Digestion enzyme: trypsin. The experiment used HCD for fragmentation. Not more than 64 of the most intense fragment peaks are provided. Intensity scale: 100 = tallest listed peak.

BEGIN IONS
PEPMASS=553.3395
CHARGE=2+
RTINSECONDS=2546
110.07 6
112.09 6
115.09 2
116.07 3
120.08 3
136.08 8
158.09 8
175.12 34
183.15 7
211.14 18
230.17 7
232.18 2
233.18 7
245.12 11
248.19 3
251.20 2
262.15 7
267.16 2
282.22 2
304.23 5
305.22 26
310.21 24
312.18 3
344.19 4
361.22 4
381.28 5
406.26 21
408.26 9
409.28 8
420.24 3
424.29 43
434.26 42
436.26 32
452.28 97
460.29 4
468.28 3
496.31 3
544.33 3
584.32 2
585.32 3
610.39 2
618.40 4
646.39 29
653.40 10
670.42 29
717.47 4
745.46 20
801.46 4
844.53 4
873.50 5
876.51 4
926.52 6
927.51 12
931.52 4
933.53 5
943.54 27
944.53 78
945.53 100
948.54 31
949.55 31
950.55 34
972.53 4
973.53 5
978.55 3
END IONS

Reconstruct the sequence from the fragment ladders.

The precursor, m/z 553.3395 with charge state 2+, has neutral mass 1104.664 Da.

For the y series, read from the C-terminus and start from water plus a proton (19.018):
y1 175.12: +156.10 = R
y2 262.15: +87.03 = S
y3 361.22: +99.07 = V
y4 460.29: +99.07 = V
y6 670.42: +210.13 = a gap that fits L/I + P (order open)
MH+ - last y ion: 435.25 = M with the terminal +304.21

b series, N-terminal residue first, counted from a proton (1.007):
b1 436.26: +435.25 = M with the terminal +304.21
b3 646.39: +210.13 = a gap that fits L/I + P (order open)
b4 745.46: +99.07 = V
b5 844.53: +99.07 = V
The last b ion falls 243.13 short of MH+ minus water, which corresponds to a gap that fits R + S (order open)

Putting the steps together: [TMTpro]-M<210.13>VVSR. This is not a full sequence.

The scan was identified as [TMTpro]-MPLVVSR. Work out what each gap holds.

PL weighs 210.137, for the gap of 210.13.
Whole peptide: calculated 1104.665 Da, measured 1104.664.

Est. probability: 98%
Peak assignments: y(1)+ at 175.12, y(2)+ at 262.15, y(3)+ at 361.22, y(4)+ at 460.29, y(6)+ at 670.42, b(1)+ at 436.26, b(3)+ at 646.39, b(4)+ at 745.46, b(5)+ at 844.53, y(1)-NH3+ at 158.09, y(2)-NH3+ at 245.12, y(3)-NH3+ at 344.19, y(6)-NH3+ at 653.40, a(1)+ at 408.26, a(3)+ at 618.40, a(4)+ at 717.47, precursor-H2O++ at 544.33, int PLV at 310.21, int PLVV at 409.28, int PLVVS at 496.31, imm. R-NH3 at 112.09, cleaved tag at 305.22